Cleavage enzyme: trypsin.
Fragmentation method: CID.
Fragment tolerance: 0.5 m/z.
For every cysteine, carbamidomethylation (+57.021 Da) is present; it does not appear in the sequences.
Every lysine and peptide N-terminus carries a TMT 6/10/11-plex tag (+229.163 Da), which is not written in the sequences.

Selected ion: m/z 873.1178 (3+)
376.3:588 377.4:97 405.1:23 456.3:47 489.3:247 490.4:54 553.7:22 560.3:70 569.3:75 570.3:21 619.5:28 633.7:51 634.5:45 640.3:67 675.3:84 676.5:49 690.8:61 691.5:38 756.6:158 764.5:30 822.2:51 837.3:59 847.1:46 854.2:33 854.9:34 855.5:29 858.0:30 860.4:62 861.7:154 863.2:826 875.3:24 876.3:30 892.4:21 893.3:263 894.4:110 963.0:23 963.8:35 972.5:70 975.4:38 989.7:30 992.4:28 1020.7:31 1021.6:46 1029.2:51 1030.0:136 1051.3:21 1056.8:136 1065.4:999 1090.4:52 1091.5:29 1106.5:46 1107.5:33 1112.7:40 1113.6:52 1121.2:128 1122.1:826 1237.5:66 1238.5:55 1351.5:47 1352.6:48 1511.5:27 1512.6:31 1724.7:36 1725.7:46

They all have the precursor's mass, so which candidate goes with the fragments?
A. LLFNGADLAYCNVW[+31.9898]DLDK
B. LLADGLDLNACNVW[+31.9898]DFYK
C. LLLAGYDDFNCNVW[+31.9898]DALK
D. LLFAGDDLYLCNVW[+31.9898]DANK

C: LLLAGYDDFNCNVW[+31.9898]DALK. The number of matched b and y ions is 2 for A, 2 for B, 23 for C and 10 for D.

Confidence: 90%
Identified fragments:
1065.4 b16^2+
863.2 b13^2+
376.3 y1
893.3 y5
489.3 y2
756.6 b11^2+
1121.2 b17^2+
894.4 y5 M+1
377.4 y1 M+1
675.3 y4
569.3 b3
560.3 y3
640.3 b4
1237.5 b9
860.4 b6
690.8 y9^2+
1238.5 b9 M+1
490.4 y2 M+1
1090.4 b8
633.7 y8^2+
1352.6 b10 M+1
456.3 b2
1351.5 b10
1106.5 y7
1725.7 b13 M+1
1724.7 b13
1107.5 y7 M+1
1512.6 b11 M+1
764.5 y10^2+
1091.5 b8 M+1
619.5 b9^2+
992.4 y6
1511.5 b11
963.0 b14-H2O^2+
553.7 y7^2+
570.3 b3 M+1